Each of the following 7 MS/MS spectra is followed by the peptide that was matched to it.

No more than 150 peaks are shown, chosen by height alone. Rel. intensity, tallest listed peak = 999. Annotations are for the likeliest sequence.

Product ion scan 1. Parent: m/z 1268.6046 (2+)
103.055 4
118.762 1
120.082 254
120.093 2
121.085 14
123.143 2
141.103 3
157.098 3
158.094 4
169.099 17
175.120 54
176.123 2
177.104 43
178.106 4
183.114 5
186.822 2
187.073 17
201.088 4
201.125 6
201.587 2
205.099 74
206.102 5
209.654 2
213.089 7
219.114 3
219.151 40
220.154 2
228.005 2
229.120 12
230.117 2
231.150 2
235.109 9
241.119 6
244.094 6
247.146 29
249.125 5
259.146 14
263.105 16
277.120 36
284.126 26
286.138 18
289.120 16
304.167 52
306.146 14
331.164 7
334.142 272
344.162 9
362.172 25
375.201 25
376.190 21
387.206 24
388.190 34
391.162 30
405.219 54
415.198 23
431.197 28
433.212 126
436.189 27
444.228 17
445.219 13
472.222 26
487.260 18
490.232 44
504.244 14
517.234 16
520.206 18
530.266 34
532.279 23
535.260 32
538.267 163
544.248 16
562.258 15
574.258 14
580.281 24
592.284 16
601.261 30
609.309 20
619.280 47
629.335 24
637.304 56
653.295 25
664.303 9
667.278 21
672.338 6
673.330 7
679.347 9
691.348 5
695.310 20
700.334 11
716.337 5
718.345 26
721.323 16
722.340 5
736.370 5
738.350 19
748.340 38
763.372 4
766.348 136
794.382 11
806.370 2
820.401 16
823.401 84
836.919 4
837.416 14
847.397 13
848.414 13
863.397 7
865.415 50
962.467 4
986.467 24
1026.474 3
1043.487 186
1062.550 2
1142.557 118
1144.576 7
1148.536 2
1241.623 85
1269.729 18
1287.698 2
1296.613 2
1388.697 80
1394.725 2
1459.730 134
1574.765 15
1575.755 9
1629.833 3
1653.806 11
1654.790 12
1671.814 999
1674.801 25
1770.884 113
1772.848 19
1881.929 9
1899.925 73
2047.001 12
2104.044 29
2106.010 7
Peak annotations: y15 at 1671.81; b3 at 334.14; imm(F) at 120.08; y9 at 1043.49; y4 at 538.27; b7 at 766.35; y13 at 1459.73; b4 at 433.21; y10 at 1142.56; y16 at 1770.88; y11 at 1241.62; y7 at 823.40; y12 at 1388.70; GF internal at 205.10; y17 at 1899.93; b6 at 637.30; y1 at 175.12; a4 at 405.22; y2 at 304.17; b8 at 865.42; b5 at 490.23; GF-CO internal at 177.10; FV-CO internal at 219.15; b7-H2O at 748.34; FE internal at 277.12; PDAFV internal at 530.27; FV internal at 247.15; PDAF internal at 431.20; b5-H2O at 472.22; PDA internal at 284.13; y5 at 653.30; DFV internal at 362.17; y3 at 375.20; y8 at 986.47; PDAFVV internal at 629.34; b4-H2O at 415.20; FEV internal at 376.19; a6 at 609.31; a7 at 738.35; b2 at 187.07; DF internal at 263.11; y14 at 1574.77; a8 at 837.42; imm(F) 13C at 121.09; a3 at 306.15; b8-H2O at 847.40; EV internal at 229.12; y15-NH3 at 1654.79; y18 at 2047.00; y15-H2O at 1653.81; YA internal at 235.11; y17-H2O at 1881.93; y14 13C at 1575.76; PD internal at 213.09; EV-CO internal at 201.13; FE-CO internal at 249.13; GF internal 13C at 206.10; GF-CO internal 13C at 178.11; AE internal at 201.09; y1-NH3 at 158.09; b9 at 962.47; VG internal at 157.10; AF internal at 219.11; b11 at 1148.54; y7-NH3 at 806.37; y1 13C at 176.12; FV-CO internal 13C at 220.15
Suggested sequence: ADFVGFEVPDAFVVGYGLDYAER
Reliability: high
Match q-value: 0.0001
Organism: Bacillus subtilis
Measured neutral mass: 2535.195 Da

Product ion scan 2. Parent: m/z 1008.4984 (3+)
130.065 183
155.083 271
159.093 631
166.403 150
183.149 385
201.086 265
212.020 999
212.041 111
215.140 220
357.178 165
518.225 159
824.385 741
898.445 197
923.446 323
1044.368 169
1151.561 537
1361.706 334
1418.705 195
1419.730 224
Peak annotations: y8 at 824.39; imm(W) at 159.09; y11 at 1151.56; y13 at 1361.71; y9 at 923.45; b2 at 201.09; b9 at 898.45; y14 at 1418.71; IADG internal at 357.18
Suggested sequence: EAIADGVELIGYTSWGPIDLVSASTAEMK
Reliability: fairly high
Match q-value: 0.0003
Organism: Bacillus subtilis
Measured neutral mass: 3022.473 Da

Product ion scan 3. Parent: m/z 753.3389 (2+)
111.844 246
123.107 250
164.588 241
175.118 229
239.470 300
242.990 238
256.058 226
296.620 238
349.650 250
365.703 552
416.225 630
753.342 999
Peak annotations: parent 2+ at 753.34; y4 at 416.23; y7 2+ at 365.70; y1 at 175.12
Suggested sequence: WWC[+71.0371]NDGRTPGSR
Reliability: fairly high
Organism: Gallus gallus
Measured neutral mass: 1504.663 Da

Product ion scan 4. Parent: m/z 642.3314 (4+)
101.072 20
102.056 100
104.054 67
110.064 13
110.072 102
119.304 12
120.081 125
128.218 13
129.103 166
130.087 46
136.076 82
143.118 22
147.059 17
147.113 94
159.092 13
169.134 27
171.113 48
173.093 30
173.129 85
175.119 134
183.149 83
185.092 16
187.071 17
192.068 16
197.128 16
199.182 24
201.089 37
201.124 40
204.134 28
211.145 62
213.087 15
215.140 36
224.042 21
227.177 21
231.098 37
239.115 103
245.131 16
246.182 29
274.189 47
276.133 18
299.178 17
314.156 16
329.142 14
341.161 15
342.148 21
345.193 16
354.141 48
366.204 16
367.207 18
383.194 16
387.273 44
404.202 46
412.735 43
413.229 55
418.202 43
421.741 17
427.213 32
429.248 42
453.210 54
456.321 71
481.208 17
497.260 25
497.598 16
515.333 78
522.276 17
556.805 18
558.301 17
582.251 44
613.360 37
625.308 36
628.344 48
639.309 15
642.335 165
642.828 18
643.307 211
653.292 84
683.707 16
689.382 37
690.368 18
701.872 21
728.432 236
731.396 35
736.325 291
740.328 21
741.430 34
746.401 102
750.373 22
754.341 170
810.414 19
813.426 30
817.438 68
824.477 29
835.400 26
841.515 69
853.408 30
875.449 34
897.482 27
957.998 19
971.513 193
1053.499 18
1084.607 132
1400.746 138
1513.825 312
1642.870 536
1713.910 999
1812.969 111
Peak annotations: y15 at 1713.91; y14 at 1642.87; y13 at 1513.83; b7-H2O at 736.33; b7 at 754.34; parent 4+ at 642.34; y12 at 1400.75; y1 at 175.12; y16 at 1812.97; b2 at 239.12; y6 at 746.40; imm(H) at 110.07; imm(E) at 102.06; TV-CO internal at 173.13; b6 at 653.29; y4 at 515.33; y7 at 817.44; b4 at 453.21; b3 at 354.14; VA internal at 171.11; y2 at 274.19; b5 at 582.25; y3 at 387.27; b8-H2O 2+ at 418.20; TV internal at 201.12; y5 at 689.38; EA internal at 201.09; b16 2+ at 875.45; b8 2+ at 427.21; AT internal at 173.09; y14-NH3 2+ at 813.43; b8 at 853.41; b8-H2O at 835.40; VA-CO internal at 143.12; imm(Q) at 101.07; y10-H2O 2+ at 556.81; b10 at 1053.50; HDVE internal at 481.21; y5 2+ at 345.19
Suggested sequence: THDVEATVAEINRLAEAGC[+71.0371]QIVR
Reliability: fairly high
Organism: Bacillus subtilis
Measured neutral mass: 2565.296 Da

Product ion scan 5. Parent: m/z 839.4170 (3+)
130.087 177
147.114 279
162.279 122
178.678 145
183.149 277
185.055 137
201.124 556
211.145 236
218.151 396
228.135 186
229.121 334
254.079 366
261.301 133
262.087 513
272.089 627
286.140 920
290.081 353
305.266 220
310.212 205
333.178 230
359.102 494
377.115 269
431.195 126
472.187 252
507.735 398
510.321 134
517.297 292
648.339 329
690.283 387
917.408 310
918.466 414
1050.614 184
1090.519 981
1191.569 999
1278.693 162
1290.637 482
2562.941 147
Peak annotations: y12 at 1191.57; y11 at 1090.52; y2-NH3 at 201.12; a2 at 262.09; b3-H2O at 359.10; y13 at 1290.64; y9 at 918.47; y2 at 218.15; b6 at 690.28; b2 at 290.08; LD internal at 229.12; y6 at 648.34; b8 at 917.41; y5 at 517.30; y1 at 147.11; PL-CO internal at 183.15; b3 at 377.12; b4-H2O at 472.19; PL internal at 211.15; y3 at 333.18; PLV internal at 310.21; IN internal at 228.14; y1-NH3 at 130.09; MALD internal at 431.20
Suggested sequence: DC[+71.0371]SIAEINPLVVTGDGNVMALDAK
Reliability: fairly high
Organism: Bacillus subtilis
Measured neutral mass: 2515.229 Da

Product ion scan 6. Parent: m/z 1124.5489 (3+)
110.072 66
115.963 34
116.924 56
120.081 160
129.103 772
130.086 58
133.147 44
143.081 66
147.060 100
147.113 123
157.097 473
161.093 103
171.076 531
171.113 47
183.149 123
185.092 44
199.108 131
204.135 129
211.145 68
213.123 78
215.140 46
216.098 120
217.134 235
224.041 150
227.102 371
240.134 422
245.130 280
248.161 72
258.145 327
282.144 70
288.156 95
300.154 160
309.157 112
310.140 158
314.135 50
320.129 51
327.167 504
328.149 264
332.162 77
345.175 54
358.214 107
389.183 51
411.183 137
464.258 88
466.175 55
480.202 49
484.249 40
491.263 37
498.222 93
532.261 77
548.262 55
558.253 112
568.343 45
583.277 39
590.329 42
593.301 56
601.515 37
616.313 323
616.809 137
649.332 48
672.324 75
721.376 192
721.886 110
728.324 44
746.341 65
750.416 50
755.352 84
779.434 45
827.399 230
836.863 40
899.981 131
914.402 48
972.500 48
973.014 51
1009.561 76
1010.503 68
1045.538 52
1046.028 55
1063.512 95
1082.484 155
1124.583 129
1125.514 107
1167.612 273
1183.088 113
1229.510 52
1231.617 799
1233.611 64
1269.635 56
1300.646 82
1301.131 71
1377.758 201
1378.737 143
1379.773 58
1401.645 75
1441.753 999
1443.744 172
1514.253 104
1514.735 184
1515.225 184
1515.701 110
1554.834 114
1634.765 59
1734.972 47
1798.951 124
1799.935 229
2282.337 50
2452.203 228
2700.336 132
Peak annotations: y13 at 1441.75; y11 at 1231.62; a2 at 129.10; b4-H2O at 327.17; b2 at 157.10; b3-H2O at 240.13; PE internal at 227.10; b3 at 258.15; y11 2+ at 616.31; PF internal at 245.13; y11-CH4SO at 1167.61; PET internal at 328.15; PF-CO internal at 217.13; y7 at 827.40; y22 at 2452.20; y13-CH4SO at 1377.76; y13 2+ at 721.38; imm(F) at 120.08; PET-H2O internal at 310.14; y11 2+ 13C at 616.81; y24 at 2700.34; PE-CO internal at 199.11; y16 2+ at 899.98; y2 at 204.14; y16 at 1798.95; y1 at 147.11; LP-CO internal at 183.15; y14 at 1554.83; y21 2+ at 1183.09; PFL internal at 358.21; y27 2+ at 1514.25; VTS internal at 288.16; y9 at 1063.51; y4 at 464.26; b8-H2O at 755.35; y9 2+ at 532.26; SPF internal at 332.16; b7 at 672.32; LP internal at 211.15; imm(H) at 110.07; y1-NH3 at 130.09; y5 at 593.30; C[+71.0371]FGS internal at 466.18; b4 at 345.18; y19 2+ at 1045.54; FGSP internal at 389.18; SPE internal at 314.14; LG internal at 171.11; SP internal at 185.09
Suggested sequence: GVTSPETTFSTC[+71.0371]FGSPFLPLPAHVYAEM[+15.9949]LGK
Reliability: fairly high
Organism: Bacillus subtilis
Measured neutral mass: 3370.625 Da

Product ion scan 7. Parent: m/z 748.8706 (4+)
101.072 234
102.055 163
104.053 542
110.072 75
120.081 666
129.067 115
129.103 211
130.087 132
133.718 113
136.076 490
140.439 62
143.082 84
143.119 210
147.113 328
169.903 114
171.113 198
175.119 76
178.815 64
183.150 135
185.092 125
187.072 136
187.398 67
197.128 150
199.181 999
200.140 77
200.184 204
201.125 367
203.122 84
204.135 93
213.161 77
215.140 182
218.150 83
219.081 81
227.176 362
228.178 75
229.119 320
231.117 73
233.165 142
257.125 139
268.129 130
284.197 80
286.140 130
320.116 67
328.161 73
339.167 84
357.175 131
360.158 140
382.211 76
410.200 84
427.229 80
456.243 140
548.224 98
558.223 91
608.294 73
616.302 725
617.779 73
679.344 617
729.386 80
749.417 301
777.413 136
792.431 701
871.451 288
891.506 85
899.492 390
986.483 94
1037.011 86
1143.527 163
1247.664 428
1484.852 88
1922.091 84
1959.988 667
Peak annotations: y7 at 792.43; imm(F) at 120.08; y6 at 679.34; imm(M) at 104.05; y12 at 1247.66; y2-NH3 at 201.13; y1 at 147.11; a2 at 101.07; y1-H2O at 129.10; imm(E) at 102.06; MVE internal at 360.16; PSTAV internal at 456.24; b3 at 257.13; y1-NH3 at 130.09; PSTA internal at 357.18; EVG-H2O internal at 268.13; EVG internal at 286.14; b2 at 129.07; y8 at 891.51; b5-NH3 at 410.20; y2 at 218.15; b5 at 427.23; AVI internal at 284.20; y2-H2O at 200.14; y5 at 608.29; b4 at 328.16
Suggested sequence: AGQAVSDDIEVGMMVEIPSTAVIADQFAK
Reliability: fairly high
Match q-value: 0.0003
Organism: Bacillus subtilis
Measured neutral mass: 2991.453 Da

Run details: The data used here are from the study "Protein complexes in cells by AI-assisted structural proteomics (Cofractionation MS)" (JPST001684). The origin of the sample is Bacillus subtilis subsp. subtilis str. 168. Proteins were cut into peptides with trypsin. MS/MS acquired on Q Exactive.